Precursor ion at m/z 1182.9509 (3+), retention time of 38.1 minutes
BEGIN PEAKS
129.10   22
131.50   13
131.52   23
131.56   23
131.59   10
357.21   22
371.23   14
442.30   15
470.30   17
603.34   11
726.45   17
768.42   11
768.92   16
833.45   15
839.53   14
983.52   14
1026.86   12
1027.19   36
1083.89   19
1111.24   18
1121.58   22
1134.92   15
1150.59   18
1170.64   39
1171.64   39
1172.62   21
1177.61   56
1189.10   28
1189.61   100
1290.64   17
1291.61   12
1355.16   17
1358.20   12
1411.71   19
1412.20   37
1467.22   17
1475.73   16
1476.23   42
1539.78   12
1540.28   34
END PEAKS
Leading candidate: VSLGIKQLESDPWESINDRFKVGDMVTGQVAK (prob. 90%)
Elemental formula: C156H252N42O50S
Theoretical neutral mass: 3545.8188 Da
Precursor error: +3.4 ppm
Share of listed intensity explained: 29%
Bond coverage: 8 of 31
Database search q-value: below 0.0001
From protein: 30S ribosomal protein S1 (Amuc_0247, B2UME1)
Organism: Akkermansia muciniphila
Neutral mass: 3545.831 Da
Residues the ladder does not order: V1-G4, K6-Q7, E9-D11, P12-D18, R19-D24, M25-V26, T27-K32
Interpreted peaks: 129.10 is y1-H2O, 357.21 is b4, 442.30 is a5, 470.30 is b5, 603.34 is y6, 726.45 is b7, 768.42 is y14 2+, 768.92 is y14 2+ 13C, 833.45 is y8, 839.53 is b8, 1170.64 is b11, 1171.64 is b11 13C, 1189.10 is y21 2+

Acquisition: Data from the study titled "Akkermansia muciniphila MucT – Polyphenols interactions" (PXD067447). Sample species: Akkermansia muciniphila ATCC BAA-835. Recorded for this sample: strain: MucT (ATCC BAA-835); material: cells; medium: basal medium; treatment: vehicle control; time: 12 h. Digestion: trypsin. The fragmentation method was HCD, and the measurements were made on Orbitrap Exploris 480.